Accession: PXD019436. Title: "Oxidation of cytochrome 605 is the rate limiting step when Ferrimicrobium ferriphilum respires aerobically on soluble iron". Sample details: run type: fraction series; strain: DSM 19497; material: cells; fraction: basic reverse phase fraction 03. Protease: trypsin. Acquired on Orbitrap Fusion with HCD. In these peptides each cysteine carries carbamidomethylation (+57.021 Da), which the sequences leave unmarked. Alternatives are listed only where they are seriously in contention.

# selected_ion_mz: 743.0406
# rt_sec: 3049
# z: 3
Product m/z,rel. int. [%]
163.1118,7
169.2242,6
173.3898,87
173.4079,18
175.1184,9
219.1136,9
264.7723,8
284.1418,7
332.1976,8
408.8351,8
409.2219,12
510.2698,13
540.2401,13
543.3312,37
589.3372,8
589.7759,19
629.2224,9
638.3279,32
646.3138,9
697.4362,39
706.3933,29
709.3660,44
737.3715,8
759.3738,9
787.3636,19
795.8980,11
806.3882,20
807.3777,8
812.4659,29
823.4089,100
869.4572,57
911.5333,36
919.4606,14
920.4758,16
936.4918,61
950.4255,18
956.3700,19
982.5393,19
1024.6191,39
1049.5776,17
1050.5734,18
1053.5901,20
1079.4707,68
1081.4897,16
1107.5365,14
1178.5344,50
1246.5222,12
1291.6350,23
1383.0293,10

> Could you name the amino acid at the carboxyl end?
The residue is arginine (R).

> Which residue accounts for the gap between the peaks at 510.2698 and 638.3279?
The match is glutamine (Q): gap 128.0581, residue mass 128.0586.

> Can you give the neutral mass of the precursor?
The expression (m/z − 1.00728) × 3 evaluates to 2226.100 Da.

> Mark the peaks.
y1 175.12; y3 409.22; y4 510.27; y5 638.33; y6 709.37; precursor-17^3+ 737.37; a8 759.37; b8 787.36; y7-17 806.39; y7 823.41; y8-17 919.46; y8 936.49; b9 950.43; y9 1049.58; y9 M+1 1050.57; b10 1079.47; b11 1178.53; b12 1291.64

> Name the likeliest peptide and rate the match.
- APEGFDGLYEVLLNAQTYAR	very strong, 99%

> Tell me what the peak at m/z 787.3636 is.
The signal at m/z 787.3636 is annotated b8: the first 8 residues (APEGFDGL), charge 1+.

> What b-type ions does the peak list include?
b8, b9, b10, b11 and b12.

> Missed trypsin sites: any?
Zero missed sites.